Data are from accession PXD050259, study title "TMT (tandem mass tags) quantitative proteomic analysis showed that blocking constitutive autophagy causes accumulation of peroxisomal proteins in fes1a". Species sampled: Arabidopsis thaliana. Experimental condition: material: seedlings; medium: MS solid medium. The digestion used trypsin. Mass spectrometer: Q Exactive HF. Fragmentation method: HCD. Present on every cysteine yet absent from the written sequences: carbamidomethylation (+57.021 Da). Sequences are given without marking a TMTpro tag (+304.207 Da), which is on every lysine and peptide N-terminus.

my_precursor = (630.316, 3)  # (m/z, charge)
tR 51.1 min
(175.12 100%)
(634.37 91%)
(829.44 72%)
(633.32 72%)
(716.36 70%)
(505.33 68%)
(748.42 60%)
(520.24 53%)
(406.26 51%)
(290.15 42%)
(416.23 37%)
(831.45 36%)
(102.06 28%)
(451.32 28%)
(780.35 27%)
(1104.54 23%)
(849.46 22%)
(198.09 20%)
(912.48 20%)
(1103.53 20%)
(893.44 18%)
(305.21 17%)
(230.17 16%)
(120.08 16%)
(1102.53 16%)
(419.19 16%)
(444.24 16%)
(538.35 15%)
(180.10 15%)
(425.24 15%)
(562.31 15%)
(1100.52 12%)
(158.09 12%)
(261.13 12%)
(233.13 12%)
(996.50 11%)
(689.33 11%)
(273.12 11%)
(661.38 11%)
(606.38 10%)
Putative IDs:
- TVENTM(+15.99)LM(+15.99)LTEDR (99%)
Modified residues: oxidation on M6 and oxidation on M8
Chemical formula: C71[13C]7H134N18[15N]2O29S2
Theoretical neutral mass: 1887.9243 Da
Intensity explained: 75%
Backbone bonds with an ion: 12 of 12
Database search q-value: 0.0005
Protein match: Magnesium protoporphyrin IX methyltransferase, chloroplastic (CHLM, Q9SW18)
Location: 129-141
Observed mass: 1887.926 Da
Residues the ladder does not order: none
Peak labels: imm. E at 102.06, y1-NH3 at 158.09, y1 at 175.12, M(+15.99)L-CO internal at 233.13, M(+15.99)L internal at 261.13, y2-NH3 at 273.12, y2 at 290.15, cleaved tag at 305.21, b1 at 406.26, y3 at 419.19, b2 at 505.33, y4 at 520.24, a3 at 606.38, y5 at 633.32, b3 at 634.37, y6-CH4SO at 716.36, b4 at 748.42, y6 at 780.35, y7-CH4SO at 829.44, b5-H2O at 831.45, b5 at 849.46, y7 at 893.44, b6 at 996.50